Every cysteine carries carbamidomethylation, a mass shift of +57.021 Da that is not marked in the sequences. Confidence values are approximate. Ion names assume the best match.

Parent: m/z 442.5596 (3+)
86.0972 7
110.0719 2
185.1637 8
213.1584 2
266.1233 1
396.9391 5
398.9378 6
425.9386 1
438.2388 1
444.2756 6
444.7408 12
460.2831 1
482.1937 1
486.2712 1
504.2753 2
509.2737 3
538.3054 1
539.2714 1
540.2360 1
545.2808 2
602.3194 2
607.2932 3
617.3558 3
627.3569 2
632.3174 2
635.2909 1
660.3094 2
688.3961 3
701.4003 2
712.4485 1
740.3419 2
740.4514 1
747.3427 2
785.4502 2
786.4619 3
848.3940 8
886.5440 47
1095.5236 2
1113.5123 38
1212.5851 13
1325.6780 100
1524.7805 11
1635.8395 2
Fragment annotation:
1113.51 → y10
1212.59 → y11
185.16 → a2
848.39 → y7
86.10 → imm(L/I)
632.32 → y5
747.34 → y6
213.16 → b2
545.28 → y4
110.07 → imm(H)
266.12 → int(GAH)
What it could be:
* LVGAHTDSPCLR (almost certain)
Formula: C55H92N18O18S
Share of listed intensity explained: 27%
Cleavages seen: 6 of 11
From protein: Probable M18 family aminopeptidase 2 (apeB, Q3KFM3)
Location: 78-89
Protein's organism: Pseudomonas fluorescens
Residues the ladder does not order: G3-H5, P9-R12
Looks chimeric with: GGQGPDHPVHPAIVETR, 4+, precursor 442.48. Ions: y4 504.28, y6 688.40, y7 785.45, y14 1524.78

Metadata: The sample was sourced from Pseudomonas fluorescens. The sample: material: cells; medium: BHI broth; time: 24 h growth; extract: whole-cell lysate, tryptic digest. The protease here was trypsin. Which instrument? TripleTOF 6600.